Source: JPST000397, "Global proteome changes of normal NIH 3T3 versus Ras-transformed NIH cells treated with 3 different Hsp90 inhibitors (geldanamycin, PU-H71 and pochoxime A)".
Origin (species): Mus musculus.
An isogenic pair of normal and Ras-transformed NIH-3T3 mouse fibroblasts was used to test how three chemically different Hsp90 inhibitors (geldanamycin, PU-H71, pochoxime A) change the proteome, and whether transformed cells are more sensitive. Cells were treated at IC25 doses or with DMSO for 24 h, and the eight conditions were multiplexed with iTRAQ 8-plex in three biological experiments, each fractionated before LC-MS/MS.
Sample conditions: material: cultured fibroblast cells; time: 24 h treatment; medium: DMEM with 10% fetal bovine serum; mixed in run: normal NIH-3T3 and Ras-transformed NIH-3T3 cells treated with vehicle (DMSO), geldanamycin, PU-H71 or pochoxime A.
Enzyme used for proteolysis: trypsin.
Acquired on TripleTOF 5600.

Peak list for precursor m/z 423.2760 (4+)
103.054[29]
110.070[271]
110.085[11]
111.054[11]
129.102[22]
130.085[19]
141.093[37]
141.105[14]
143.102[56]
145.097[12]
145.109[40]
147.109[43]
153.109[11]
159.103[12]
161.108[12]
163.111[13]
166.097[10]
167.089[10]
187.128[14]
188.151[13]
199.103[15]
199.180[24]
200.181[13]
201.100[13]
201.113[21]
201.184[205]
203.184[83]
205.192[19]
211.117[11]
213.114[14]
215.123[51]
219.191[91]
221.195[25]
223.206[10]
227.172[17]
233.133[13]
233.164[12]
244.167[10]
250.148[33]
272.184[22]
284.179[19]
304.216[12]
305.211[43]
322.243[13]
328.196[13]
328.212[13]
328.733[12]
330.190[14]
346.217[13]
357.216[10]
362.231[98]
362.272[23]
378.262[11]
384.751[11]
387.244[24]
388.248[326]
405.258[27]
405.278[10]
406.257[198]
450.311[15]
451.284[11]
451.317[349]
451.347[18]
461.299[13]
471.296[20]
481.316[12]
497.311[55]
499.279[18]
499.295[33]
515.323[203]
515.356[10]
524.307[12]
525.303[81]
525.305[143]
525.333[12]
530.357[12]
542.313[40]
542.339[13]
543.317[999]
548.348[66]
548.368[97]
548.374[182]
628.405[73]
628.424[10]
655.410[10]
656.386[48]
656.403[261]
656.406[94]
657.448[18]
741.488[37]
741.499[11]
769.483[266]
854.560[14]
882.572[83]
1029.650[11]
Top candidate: (itraq8)-THILLFLPK(itraq8), probability 99%
PTMs: an iTRAQ 8-plex tag on the N-terminus and an iTRAQ 8-plex tag on K9 | Formula: C68[13C]14H136N18[15N]2O17 | Theoretical neutral mass: 1689.0803 Da | Precursor mass error: -3.2 ppm | Explained intensity: 57% | Bonds covered: 8 of 8 | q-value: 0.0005 | Protein match: Protein disulfide-isomerase (P4hb, P09103) | Species: Mus musculus | Neutral mass: 1689.075 Da | Residues the ladder does not order: none
Explained peaks: 543.317 b2+, 451.317 y1+, 110.070 immonium H, 769.483 b4+, 656.403 b3+, 515.323 b6++, 406.257 b1+, 548.374 y2+, 525.305 b2-H2O+, 882.572 b5+, 628.405 a3+, 305.211 cleaved tag, 741.488 a4+, 471.296 internal LFLP, 461.299 y5++, 530.357 y2-H2O+, 1029.650 b6+, 378.262 a1+